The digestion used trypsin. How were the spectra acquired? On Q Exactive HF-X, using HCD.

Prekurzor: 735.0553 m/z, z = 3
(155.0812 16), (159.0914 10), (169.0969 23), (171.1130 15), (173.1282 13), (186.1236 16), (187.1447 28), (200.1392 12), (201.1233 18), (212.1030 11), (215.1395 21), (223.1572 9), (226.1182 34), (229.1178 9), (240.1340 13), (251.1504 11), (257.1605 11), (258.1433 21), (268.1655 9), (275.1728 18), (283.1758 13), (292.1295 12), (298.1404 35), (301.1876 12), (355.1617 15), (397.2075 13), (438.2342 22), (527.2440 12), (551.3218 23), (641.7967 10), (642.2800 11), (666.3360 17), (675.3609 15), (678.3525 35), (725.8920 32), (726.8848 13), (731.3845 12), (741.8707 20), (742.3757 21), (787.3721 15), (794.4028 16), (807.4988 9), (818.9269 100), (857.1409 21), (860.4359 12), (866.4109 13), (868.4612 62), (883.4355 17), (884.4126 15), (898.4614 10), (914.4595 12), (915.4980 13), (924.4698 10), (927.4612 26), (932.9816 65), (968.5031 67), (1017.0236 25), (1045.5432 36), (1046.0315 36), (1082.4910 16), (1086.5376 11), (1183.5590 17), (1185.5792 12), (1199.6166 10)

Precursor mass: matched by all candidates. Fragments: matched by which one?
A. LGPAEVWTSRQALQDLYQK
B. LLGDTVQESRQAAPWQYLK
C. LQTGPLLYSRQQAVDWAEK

(A)
Per candidate, the matched b and y ions number 15 for A, 2 for B and 1 for C.

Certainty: 99%
Fragment assignments: 155.08 is GP internal, 159.09 is W immonium, 169.10 is PA internal, 171.11 is b2, 201.12 is EV-CO internal, 226.12 is GPA internal, 229.12 is EV internal, 257.16 is y2-H2O, 258.14 is y2-NH3, 268.17 is b3, 275.17 is y2, 292.13 is YQ internal, 298.14 is PAE internal, 355.16 is GPAE internal, 397.21 is PAEV internal, 438.23 is y3, 551.32 is y4, 666.34 is y5, 675.36 is y11(2+), 678.35 is y17(3+), 725.89 is y12(2+), 794.40 is y6, 818.93 is y13(2+), 868.46 is y14(2+), 924.47 is y15-NH3(2+), 932.98 is y15(2+), 968.50 is y16(2+), 1017.02 is y17(2+), 1045.54 is y18(2+)